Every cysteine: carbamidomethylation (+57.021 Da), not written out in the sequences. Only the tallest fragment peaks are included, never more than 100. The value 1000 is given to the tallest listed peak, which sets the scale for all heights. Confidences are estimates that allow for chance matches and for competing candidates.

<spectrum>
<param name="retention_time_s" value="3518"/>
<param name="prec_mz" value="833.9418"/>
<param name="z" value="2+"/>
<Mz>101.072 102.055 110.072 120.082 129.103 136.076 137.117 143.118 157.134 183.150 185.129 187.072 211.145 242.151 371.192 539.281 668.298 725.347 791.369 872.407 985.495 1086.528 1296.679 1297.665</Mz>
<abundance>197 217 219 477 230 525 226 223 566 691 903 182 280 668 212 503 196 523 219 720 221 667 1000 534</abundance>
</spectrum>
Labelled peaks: 539.281 = y5 | 725.347 = y7 | 872.407 = y8 | 985.495 = y9 | 1296.679 = y12 | 185.129 = b2 | 242.151 = b3 | 371.192 = b4 | 157.134 = a2 | 183.150 = int(PI-CO) | 187.072 = int(GE) | 211.145 = int(PI) | 102.055 = immonium E | 120.082 = immonium F
Candidate sequences:
- ALGEPITLFGEGPAER[Label:13C(6)15N(4)] - 0.99
Elemental formula: C68[13C]6H117N15[15N]4O24; Error: +5.3 ppm; Backbone bonds with an ion: 7 of 15; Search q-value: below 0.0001; Source protein: U4/U6 small nuclear ribonucleoprotein Prp4 (PRPF4, O43172); Residues: 114-129; Stretches of unproven order: A1-L2, P5-T7, G10-E11, G12-R16

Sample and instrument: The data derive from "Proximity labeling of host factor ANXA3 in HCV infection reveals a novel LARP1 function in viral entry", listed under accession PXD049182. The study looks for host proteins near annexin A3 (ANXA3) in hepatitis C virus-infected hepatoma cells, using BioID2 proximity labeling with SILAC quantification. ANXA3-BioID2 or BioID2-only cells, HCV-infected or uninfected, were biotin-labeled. Digested with trypsin. Note that the data were acquired on Q Exactive with HCD fragmentation.